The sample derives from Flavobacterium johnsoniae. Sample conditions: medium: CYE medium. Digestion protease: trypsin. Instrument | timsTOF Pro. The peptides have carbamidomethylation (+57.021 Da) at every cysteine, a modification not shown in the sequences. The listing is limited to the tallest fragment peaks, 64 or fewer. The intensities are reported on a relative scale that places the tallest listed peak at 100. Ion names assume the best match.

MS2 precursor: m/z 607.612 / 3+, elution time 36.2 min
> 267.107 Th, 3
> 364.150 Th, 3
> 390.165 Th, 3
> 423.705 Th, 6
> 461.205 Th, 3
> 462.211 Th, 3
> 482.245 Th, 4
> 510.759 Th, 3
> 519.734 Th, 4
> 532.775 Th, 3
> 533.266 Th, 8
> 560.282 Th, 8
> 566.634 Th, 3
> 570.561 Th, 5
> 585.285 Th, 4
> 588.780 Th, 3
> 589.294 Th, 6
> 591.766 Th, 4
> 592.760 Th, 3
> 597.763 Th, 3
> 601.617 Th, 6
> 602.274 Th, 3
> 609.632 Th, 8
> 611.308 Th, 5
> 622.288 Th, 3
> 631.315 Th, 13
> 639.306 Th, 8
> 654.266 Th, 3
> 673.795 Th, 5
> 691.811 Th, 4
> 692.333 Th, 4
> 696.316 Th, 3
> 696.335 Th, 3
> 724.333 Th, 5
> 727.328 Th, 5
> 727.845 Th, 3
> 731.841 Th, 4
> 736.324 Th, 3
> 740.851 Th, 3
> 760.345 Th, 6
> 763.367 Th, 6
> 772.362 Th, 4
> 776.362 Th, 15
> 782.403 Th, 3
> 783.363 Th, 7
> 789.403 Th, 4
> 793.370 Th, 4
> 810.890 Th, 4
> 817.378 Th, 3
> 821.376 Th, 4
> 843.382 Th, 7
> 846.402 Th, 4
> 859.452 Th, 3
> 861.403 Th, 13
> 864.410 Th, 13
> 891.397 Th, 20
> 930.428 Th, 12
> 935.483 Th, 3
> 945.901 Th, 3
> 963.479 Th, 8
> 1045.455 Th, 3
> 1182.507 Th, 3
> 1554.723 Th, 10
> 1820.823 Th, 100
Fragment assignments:
533.266  y5
696.335  y6
783.363  y7
930.428  y8
1045.455  y9
1182.507  y10
591.766  y10^2
691.811  y12^2
727.328  y13^2
1554.723  y14
267.107  b2
639.306  b6
776.362  b7
891.397  b8
519.734  b9^2
611.308  a6
601.617  p-H2O^3
1820.823  p
ID: HETASIHDFSYGVSDR - confident
Mods: none
Calculated mass: 1819.8125 Da
Share of listed intensity explained: 51%
Bonds covered: 9 of 15
Observed mass: 1819.814 Da